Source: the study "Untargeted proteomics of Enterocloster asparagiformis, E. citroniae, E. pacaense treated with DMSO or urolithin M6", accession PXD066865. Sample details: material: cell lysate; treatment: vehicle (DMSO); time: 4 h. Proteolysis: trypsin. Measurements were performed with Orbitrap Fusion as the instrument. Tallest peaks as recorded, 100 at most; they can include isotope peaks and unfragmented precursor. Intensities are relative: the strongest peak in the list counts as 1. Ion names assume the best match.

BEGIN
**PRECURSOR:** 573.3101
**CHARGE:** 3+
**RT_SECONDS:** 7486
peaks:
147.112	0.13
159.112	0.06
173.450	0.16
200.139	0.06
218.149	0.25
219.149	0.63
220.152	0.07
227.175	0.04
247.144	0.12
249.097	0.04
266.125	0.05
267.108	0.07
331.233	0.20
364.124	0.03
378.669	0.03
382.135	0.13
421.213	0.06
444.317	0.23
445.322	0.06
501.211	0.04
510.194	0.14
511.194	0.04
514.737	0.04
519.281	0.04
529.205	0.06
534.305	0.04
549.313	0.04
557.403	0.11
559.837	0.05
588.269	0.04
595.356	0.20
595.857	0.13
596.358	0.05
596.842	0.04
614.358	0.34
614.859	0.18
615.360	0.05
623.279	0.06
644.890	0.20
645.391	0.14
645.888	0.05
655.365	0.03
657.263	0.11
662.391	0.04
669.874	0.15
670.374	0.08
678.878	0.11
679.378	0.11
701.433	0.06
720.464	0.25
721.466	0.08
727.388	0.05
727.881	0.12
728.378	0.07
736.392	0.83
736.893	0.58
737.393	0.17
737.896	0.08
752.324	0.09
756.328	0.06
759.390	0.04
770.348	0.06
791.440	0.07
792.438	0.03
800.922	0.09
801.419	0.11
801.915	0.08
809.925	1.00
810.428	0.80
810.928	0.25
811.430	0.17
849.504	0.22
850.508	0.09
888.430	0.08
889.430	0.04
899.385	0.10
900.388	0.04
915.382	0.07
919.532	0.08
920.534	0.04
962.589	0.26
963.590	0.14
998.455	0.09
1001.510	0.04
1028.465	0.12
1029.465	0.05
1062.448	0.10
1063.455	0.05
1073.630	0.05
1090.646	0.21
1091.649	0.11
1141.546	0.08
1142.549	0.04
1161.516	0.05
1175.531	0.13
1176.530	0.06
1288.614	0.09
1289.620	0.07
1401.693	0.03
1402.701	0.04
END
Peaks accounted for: y1 +K 147.112, y2 +A 218.149, y3 +L 331.233, y4 +L 444.317, y5 +I 557.403, y6 +Y 720.464, y7 +E 849.504, y8 +L 962.589, y9 +Q 1090.646, y10^2+ +H 614.358, y11^2+ +E 678.878, y12^2+ +D 736.392, y13^2+ +F 809.925, b2 +VF 247.144, b6 756.328, b6^2+ 378.669, b8 +LE 998.455, b9 +Y 1161.516, y2-H2O 200.139, y9-NH3 1073.630, y11-H2O^2+ 669.874, y12-H2O^2+ 727.388, y12-NH3^2+ 727.881, y13-H2O^2+ 800.922, y13-NH3^2+ 801.419, a2 219.149, IL internal 227.175, EH-H2O internal 249.097, HQ internal 266.125, EH internal 267.108, DEH-H2O internal 364.124, DEH internal 382.135, DEHQ internal 510.194, LEYI internal 519.281, FDEH internal 529.205, a2 M+1 220.152, y4 M+1 445.322, DEHQ internal M+1 511.194, y10^2+ M+1 614.859, y10^2+ M+2 615.360, y11-H2O^2+ M+1 670.374, y11^2+ M+1 679.378, y6 M+1 721.466, y12-NH3^2+ M+1 728.378, y12^2+ M+1 736.893, y12^2+ M+2 737.393, y12^2+ M+3 737.896, y13-NH3^2+ M+1 801.915, y13^2+ M+1 810.428, y13^2+ M+2 810.928, y13^2+ M+3 811.430, y7 M+1 850.508, y8 M+1 963.590, y9 M+1 1091.649
Shortlist:
1. VFDEHQLEYILLAK | 0.99
PTMs: none; Calculated monoisotopic mass: 1716.9087 Da; Precursor error: -0.1 ppm; Matched intensity: 74%; Bonds covered: 13 of 13; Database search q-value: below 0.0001; Measured neutral mass: 1716.908 Da; Order taken from the database: none